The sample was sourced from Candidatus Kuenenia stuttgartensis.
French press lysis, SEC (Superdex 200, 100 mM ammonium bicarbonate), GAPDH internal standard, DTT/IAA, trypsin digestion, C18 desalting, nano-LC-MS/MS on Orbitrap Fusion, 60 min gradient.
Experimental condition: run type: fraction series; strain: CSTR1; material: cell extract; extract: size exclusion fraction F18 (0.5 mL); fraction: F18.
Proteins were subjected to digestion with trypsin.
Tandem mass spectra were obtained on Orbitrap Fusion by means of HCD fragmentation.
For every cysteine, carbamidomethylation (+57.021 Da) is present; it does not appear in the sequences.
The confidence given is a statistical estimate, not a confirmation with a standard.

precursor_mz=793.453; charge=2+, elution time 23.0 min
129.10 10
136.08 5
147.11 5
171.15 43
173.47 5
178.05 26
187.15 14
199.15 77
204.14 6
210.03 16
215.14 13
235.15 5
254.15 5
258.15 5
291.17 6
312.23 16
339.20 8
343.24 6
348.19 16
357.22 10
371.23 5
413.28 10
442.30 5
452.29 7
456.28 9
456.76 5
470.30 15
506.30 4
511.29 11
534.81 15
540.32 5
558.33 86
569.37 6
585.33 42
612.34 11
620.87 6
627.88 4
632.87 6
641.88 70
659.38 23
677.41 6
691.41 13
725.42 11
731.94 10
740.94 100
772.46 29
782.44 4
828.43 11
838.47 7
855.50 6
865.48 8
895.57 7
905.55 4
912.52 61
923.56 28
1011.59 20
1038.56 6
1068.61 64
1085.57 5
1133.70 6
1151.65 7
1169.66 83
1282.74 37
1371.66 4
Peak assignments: -
Best candidate: unknown
Observed mass: 1584.891 Da